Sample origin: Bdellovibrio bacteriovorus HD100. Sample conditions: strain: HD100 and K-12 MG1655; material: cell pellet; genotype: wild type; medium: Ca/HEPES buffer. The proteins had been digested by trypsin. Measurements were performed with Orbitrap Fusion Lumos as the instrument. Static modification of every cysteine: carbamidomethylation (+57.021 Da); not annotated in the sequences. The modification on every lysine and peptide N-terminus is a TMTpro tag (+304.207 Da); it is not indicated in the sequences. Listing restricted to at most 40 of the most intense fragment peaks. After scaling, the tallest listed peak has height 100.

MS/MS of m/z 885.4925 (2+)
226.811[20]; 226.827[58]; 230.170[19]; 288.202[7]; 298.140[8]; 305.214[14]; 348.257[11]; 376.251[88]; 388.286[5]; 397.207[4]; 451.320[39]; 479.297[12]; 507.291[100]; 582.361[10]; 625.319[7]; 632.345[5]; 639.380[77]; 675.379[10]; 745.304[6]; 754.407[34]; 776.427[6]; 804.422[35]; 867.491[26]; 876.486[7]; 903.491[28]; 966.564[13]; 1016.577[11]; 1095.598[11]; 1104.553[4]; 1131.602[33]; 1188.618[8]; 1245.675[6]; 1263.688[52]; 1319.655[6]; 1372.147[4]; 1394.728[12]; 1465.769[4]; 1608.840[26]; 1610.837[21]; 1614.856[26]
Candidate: AMPAEVLDGMK
Assignment confidence: secure, 99%
Molecular formula: C65[13C]14H134N14[15N]4O22S2 | Theoretical neutral mass: 1768.9713 Da | Mass error: -0.5 ppm | Share of listed intensity explained: 77% | Bond coverage: 9 of 10
Identified fragments:
451.32  y1+
582.36  y2+
639.38  y3+
754.41  y4+
867.49  y5+
966.56  y6+
1095.60  y7+
1263.69  y9+
632.35  y9++
1394.73  y10+
376.25  b1+
507.29  b2+
675.38  b4+
804.42  b5+
903.49  b6+
1016.58  b7+
1131.60  b8+
1188.62  b9+
1319.66  b10+
1245.68  y9-H2O+
348.26  a1+
479.30  a2+
776.43  a5+
876.49  p-H2O++
298.14  int(PAE)
397.21  int(PAEV)
625.32  int(PAEVLD)
305.21  cleaved tag